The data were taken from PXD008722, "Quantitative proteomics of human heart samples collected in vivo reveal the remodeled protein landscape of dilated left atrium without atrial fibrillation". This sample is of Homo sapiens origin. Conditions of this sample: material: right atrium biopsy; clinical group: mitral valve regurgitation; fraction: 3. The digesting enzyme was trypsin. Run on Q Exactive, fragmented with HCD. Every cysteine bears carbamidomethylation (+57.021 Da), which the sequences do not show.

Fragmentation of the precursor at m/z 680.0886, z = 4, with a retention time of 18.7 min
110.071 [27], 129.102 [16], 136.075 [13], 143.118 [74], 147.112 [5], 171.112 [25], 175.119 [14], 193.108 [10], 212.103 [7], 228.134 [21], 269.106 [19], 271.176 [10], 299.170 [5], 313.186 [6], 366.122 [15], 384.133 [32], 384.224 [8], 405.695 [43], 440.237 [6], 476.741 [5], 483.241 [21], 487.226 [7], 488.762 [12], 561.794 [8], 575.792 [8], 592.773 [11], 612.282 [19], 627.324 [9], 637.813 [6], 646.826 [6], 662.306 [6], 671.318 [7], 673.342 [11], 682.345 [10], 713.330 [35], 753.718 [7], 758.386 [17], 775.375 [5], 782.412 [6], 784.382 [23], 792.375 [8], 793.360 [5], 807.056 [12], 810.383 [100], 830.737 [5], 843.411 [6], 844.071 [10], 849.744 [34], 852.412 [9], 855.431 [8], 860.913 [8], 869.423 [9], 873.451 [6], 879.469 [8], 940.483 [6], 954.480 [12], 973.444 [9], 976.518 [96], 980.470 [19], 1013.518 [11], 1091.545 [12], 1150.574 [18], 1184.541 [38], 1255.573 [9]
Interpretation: GLGACTSRPIHPSKAPNYPTEGNHR (very high)
Formula: C115H181N39O36S | Calculated monoisotopic mass: 2716.3252 Da | Error: +0.0 ppm | Backbone bonds with an ion: 14 of 24 | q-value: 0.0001 | Protein match: NIF3-like protein 1 (NIF3L1, Q9GZT8) | Protein's organism: Homo sapiens | Observed mass: 2716.325 Da | Order not fixed by the main ion series: G1-L2, T6-I10, P12-K14, P16-N17, G22-H24
Labelled peaks: imm(H) = 110.071, imm(Y) = 136.075, a2 = 143.118, b2 = 171.112, y1 = 175.119, internal-PN = 212.103, b3 = 228.134, a4 = 271.176, b4 = 299.170, internal-PSK = 313.186, internal-PSKA = 384.224, y7^2 = 405.695, y4 = 483.241, y8^2 = 487.226, b11^2 = 575.792, y10^2 = 592.773, y5 = 612.282, y6 = 713.330, y20^3 = 753.718, y14-H2O^2 = 775.375, y14^2 = 784.382, y7-H2O = 792.375, y7-NH3 = 793.360, y21^3 = 807.056, y7 = 810.383, y22^3 = 830.737, y23^3 = 849.744, b18^2 = 954.480, y8 = 973.444, b10 = 1013.518, b11 = 1150.574, y10 = 1184.541, y11 = 1255.573